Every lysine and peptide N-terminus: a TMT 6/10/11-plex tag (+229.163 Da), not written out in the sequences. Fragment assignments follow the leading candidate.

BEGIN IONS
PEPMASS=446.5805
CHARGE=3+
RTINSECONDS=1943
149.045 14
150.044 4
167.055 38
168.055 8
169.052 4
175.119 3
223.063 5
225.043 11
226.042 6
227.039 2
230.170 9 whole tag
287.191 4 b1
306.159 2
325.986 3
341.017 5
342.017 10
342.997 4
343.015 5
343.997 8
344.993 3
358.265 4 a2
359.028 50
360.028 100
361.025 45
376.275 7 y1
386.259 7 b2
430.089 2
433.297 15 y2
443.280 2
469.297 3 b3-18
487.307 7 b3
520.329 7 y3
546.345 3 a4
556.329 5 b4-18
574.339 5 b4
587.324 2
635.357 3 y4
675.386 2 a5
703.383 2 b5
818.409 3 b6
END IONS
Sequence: GVTSEDSGK 0.99
Modifications: only the fixed ones
Theoretical neutral mass: 1336.7240 Da
Mass error: -3.2 ppm
Share of listed intensity explained: 20%
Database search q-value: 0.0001
Protein: Myomesin 2 (MYOM2, F7AS17)
Position in protein: 1433-1441
Measured neutral mass: 1336.720 Da
Order not fixed by the main ion series: none

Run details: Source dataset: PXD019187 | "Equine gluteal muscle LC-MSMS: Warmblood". Sample: Equus caballus. Sample details: strain: Warmblood; material: gluteus medius muscle; mixed groups: myofibrillar myopathy and control horses in one TMT10 set; extract: RIPA buffer protein extract, tryptic peptides. The peptides result from digestion with trypsin. Spectra were acquired on Q Exactive HF.